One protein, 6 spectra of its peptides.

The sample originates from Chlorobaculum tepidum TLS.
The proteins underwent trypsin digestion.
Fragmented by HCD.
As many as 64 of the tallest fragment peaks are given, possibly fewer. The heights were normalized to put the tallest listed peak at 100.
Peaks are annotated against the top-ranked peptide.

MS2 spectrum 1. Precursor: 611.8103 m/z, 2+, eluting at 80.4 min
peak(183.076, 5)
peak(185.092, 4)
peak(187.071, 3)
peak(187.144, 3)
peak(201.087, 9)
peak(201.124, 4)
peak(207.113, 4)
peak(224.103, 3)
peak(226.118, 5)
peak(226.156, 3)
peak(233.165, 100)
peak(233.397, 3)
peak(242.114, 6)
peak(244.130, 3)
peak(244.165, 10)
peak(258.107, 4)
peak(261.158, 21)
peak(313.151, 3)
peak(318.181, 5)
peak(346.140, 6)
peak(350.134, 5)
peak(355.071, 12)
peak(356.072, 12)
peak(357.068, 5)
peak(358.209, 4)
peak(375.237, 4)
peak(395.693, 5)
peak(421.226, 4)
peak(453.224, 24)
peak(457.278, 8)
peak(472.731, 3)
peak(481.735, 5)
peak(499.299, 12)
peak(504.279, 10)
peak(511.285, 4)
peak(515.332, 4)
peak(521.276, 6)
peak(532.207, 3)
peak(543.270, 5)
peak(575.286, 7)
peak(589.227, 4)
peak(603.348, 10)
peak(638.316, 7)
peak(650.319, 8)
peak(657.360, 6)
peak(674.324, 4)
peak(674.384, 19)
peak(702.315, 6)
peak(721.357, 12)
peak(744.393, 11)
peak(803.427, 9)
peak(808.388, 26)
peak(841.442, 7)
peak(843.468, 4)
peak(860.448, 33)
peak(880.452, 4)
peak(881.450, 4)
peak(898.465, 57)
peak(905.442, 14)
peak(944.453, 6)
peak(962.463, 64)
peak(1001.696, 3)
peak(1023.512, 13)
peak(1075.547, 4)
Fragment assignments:
185.092: int PS
224.103: int GPS-H2O
233.165: a2
242.114: int GPS
244.130: y2-NH3
261.158: b2
313.151: int GPSA
318.181: b3
395.693: y7-H2O²⁺
421.226: y8-CH4SO²⁺
453.224: y8²⁺
457.278: y4-CH4SO
472.731: y9-H2O²⁺
481.735: y9²⁺
521.276: y4
532.207: int PSAEM(ox)
650.319: y5
657.360: y6-CH4SO
721.357: y6
744.393: y7-CH4SO
808.388: y7
841.442: y8-CH4SO
898.465: y9-CH4SO
905.442: y8
944.453: b9-H2O
962.463: b9
1075.547: y10
Rank 1: FIGPSAEM(ox)INK 0.99
Probable second peptide in the scan: EAYGEAVESLR/2 at m/z 612.30, with b2 201.087, y3 375.237, y4 504.279, y5 603.348, y6 674.384, y7 803.427, y8 860.448, y9 1023.512

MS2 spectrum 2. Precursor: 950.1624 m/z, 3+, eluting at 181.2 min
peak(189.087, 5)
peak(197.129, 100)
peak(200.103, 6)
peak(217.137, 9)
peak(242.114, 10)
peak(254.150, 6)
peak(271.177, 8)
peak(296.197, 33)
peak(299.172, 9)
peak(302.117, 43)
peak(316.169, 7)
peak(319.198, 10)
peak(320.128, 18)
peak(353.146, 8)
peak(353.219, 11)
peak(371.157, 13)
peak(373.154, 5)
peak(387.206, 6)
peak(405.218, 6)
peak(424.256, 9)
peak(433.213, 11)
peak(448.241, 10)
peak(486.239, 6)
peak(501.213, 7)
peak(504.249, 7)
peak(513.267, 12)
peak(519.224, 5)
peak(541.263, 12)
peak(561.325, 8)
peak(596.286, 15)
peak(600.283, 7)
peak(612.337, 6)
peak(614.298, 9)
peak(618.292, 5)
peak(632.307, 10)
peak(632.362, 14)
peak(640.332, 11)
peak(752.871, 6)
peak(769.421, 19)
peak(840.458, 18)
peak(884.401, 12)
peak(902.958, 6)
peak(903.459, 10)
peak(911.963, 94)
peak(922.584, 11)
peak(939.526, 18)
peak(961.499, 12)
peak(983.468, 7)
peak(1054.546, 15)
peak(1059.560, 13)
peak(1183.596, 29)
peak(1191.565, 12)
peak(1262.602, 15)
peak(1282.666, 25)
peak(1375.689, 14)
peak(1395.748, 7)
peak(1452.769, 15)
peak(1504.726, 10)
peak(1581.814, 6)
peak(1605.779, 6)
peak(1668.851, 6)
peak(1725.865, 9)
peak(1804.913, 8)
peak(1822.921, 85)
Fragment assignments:
189.087: b2
197.129: int VP
200.103: int AAG
242.114: int PGS
254.150: int GVP
296.197: int VPV
299.172: int AAGV
302.117: b3-H2O
316.169: int MIA
319.198: y3
320.128: b3
353.219: int GVPV
371.157: int PGSE
387.206: int MIAA
405.218: a4
433.213: b4
448.241: y4
486.239: b5-H2O
504.249: b5
541.263: int PGSEGL
561.325: y5
614.298: b7-H2O
632.307: b7
632.362: y6
769.421: y7
840.458: y8
902.958: y18-H2O²⁺
903.459: y18-NH3²⁺
911.963: y18²⁺
939.526: y9
961.499: y19²⁺
1054.546: y10
1059.560: y21²⁺
1183.596: y11
1282.666: y12
1395.748: y13
1452.769: y14
1581.814: y15
1668.851: y16
1725.865: y17
1804.913: y18-H2O
1822.921: y18
Rank 1: STMIAAGVPVVPGSEGLVEDVAHAIETAK 0.99

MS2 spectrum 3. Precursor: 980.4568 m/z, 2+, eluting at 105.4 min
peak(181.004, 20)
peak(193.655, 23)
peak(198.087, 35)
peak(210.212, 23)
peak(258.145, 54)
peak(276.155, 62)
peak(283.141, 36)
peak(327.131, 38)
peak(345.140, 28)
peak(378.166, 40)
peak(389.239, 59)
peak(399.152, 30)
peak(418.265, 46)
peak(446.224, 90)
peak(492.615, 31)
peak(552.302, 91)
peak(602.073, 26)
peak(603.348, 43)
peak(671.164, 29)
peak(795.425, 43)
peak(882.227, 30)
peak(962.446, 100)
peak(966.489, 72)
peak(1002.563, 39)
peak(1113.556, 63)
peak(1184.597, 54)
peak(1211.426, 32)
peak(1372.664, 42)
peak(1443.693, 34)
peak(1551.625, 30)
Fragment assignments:
258.145: y2-H2O
276.155: y2
283.141: b3-H2O
327.131: int QSE-H2O
345.140: int QSE
389.239: y3
552.302: y4
795.425: y7
966.489: y9
1113.556: y10
1184.597: y11
1372.664: y13
1443.693: y14
Rank 1: TAQSEAGMAFGNSGVYIEK 0.99

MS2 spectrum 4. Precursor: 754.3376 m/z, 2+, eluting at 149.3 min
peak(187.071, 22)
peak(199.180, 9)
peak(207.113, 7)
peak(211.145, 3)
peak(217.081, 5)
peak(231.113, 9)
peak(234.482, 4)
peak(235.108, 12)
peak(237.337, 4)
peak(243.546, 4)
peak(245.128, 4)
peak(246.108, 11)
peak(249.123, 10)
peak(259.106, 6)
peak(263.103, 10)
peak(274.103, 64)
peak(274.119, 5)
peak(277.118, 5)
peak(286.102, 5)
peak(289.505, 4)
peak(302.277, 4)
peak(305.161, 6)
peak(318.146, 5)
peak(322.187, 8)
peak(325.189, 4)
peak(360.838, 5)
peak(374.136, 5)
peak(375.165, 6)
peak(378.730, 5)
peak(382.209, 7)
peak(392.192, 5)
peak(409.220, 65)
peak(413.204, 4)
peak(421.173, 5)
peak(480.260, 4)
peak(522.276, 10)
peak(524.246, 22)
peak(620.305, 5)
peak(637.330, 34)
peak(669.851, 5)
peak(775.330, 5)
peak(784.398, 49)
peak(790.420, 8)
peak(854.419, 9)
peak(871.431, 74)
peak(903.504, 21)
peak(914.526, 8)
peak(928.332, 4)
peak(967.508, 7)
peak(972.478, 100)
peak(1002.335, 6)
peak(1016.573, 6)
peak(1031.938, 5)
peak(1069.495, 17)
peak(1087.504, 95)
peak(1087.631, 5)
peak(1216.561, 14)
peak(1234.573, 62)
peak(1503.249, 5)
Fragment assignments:
187.071: int GE
207.113: int SF-CO
217.081: int DT
235.108: int SF
246.108: a3
249.123: int EF-CO
259.106: int EF-H2O
263.103: int FD
274.103: b3
277.118: int EF
305.161: y2-NH3
322.187: y2
392.192: y3-NH3
409.220: y3
421.173: b4
524.246: y4
620.305: y5-NH3
637.330: y5
784.398: y6
871.431: y7
972.478: y8
1069.495: y9-H2O
1087.504: y9
1216.561: y10-H2O
1234.573: y10
Rank 1: SGEFDTSFLDSFR 0.99

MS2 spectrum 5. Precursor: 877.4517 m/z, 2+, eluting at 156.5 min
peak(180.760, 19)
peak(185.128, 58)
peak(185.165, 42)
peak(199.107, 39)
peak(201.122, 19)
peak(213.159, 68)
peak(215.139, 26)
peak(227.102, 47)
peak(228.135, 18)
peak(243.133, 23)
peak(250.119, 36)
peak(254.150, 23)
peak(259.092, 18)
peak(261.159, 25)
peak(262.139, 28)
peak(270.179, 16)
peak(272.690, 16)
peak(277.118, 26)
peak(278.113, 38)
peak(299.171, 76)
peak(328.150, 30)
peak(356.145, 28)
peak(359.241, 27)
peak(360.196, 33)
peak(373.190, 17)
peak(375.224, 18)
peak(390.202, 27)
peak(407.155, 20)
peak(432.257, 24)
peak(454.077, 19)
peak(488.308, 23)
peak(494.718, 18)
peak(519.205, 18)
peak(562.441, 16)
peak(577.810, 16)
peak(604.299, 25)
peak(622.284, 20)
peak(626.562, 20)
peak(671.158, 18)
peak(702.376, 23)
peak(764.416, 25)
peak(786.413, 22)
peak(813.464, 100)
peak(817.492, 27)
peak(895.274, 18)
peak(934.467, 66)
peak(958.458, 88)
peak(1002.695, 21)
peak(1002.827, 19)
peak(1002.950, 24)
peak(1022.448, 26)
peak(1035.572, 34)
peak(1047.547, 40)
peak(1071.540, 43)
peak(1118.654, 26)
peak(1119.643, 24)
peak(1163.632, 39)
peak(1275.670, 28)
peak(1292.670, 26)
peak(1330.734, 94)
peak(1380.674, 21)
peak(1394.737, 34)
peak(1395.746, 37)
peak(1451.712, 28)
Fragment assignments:
185.128: b2
262.139: y2
299.171: b3
375.224: y3
488.308: y4
764.416: y6
1035.572: y9
1163.632: y11
1292.670: y12
Rank 1: AINYEGAGTIEFLLDK 0.99

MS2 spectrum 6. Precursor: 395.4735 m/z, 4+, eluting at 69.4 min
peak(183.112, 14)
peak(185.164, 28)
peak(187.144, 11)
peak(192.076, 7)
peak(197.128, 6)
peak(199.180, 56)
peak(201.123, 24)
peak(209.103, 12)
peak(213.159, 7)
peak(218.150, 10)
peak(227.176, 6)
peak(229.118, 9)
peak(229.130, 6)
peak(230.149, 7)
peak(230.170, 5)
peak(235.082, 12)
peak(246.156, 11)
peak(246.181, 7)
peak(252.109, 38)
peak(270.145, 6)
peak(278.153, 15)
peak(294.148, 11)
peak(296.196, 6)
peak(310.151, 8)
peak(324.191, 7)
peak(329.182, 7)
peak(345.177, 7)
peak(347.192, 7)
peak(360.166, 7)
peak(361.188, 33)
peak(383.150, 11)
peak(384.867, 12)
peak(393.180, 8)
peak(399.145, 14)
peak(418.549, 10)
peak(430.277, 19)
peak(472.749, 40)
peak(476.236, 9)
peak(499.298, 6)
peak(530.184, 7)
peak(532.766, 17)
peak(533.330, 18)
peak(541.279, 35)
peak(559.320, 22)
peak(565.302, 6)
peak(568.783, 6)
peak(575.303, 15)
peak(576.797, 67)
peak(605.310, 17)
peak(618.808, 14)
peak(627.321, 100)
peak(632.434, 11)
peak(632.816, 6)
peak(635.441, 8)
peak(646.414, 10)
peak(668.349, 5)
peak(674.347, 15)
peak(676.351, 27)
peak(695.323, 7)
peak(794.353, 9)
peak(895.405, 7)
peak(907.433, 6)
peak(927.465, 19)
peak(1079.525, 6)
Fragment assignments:
183.112: int VT-H2O
185.164: int IV-CO
199.180: a2
201.123: int VT
209.103: int AH
213.159: int IV
227.176: b2
229.130: y2-NH3
246.156: y2
252.109: int HN
310.151: int TAH
361.188: y9³⁺
384.867: y10³⁺
418.549: y11³⁺
430.277: y4
472.749: y8²⁺
532.766: y9-NH3²⁺
541.279: y9²⁺
559.320: y5
575.303: b10²⁺
576.797: y10²⁺
618.808: y11-NH3²⁺
627.321: y11²⁺
674.347: y6
927.465: y8-NH3
Rank 1: LIVTAHNRDEAIAR 0.99

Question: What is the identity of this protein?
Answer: Biotin carboxylase (accC, Q8KG13).

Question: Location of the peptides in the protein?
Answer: FIGPSAEMINK (102-112), STMIAAGVPVVPGSEGLVEDVAHAIETAK (121-149), TAQSEAGMAFGNSGVYIEK (183-201), AINYEGAGTIEFLLDK (265-280), LIVTAHNRDEAIAR (387-400), SGEFDTSFLDSFR (431-443).

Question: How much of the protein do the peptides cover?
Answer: The sequence coverage is 102 of 447 residues, equal to 23%.